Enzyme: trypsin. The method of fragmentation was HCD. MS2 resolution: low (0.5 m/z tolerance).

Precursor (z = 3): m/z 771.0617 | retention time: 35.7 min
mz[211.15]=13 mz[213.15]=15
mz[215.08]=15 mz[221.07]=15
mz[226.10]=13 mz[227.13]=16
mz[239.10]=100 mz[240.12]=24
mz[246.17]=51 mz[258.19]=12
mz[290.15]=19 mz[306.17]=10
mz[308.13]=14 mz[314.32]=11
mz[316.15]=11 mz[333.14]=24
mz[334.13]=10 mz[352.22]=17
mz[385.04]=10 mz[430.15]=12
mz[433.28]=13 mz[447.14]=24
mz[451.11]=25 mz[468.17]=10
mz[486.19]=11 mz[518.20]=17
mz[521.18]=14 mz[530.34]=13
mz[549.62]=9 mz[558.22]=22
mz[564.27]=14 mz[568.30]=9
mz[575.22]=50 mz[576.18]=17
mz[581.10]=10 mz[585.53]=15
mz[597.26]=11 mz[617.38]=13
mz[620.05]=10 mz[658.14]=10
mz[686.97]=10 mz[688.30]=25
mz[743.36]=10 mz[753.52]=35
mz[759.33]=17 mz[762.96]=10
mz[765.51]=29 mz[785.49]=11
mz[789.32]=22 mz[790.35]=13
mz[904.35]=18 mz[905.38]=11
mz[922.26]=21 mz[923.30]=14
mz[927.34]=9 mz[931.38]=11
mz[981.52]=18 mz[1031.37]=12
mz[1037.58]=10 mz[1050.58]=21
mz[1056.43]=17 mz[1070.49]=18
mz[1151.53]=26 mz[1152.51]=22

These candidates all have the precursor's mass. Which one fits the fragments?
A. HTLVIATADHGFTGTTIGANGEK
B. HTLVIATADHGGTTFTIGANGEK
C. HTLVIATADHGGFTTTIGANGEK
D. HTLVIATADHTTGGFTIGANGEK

The answer is D.

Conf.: firm, 99%
Assigned peaks: 333.14 y3; 447.14 y4; 518.20 y5; 575.22 y6; 688.30 y7; 789.32 y8; 1050.58 y11; 1151.53 y12; 931.38 y19++; 239.10 b2; 352.22 b3; 226.10 b4++; 564.27 b5; 530.34 b10++; 581.10 b11++; 430.15 y4-NH3; 558.22 y6-NH3; 221.07 b2-H2O; 211.15 a2; 790.35 y8 13C; 1152.51 y12 13C